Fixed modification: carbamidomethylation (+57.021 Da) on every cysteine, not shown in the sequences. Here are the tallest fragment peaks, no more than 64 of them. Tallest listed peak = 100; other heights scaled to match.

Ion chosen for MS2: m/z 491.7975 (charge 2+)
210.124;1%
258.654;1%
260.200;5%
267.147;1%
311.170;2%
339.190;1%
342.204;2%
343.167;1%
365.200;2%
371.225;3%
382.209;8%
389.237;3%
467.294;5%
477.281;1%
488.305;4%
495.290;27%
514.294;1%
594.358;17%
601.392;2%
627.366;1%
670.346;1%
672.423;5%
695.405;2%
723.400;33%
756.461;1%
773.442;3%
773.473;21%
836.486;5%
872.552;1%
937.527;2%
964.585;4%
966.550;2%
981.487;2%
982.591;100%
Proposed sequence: no confident match
Precursor neutral mass: 981.580 Da

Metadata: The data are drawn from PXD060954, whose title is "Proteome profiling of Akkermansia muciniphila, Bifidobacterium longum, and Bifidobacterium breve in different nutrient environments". organism=Akkermansia muciniphila ATCC BAA-835. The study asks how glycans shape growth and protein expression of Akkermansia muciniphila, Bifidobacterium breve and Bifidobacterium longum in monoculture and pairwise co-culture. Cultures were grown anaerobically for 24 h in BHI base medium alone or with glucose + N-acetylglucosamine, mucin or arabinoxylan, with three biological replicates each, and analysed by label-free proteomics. Experimental condition: strain: ATCC BAA-835; treatment: monoculture; medium: BHI base medium; material: cell pellet; time: 24 h. Proteins were proteolysed with trypsin. The instrument in this experiment was timsTOF Pro.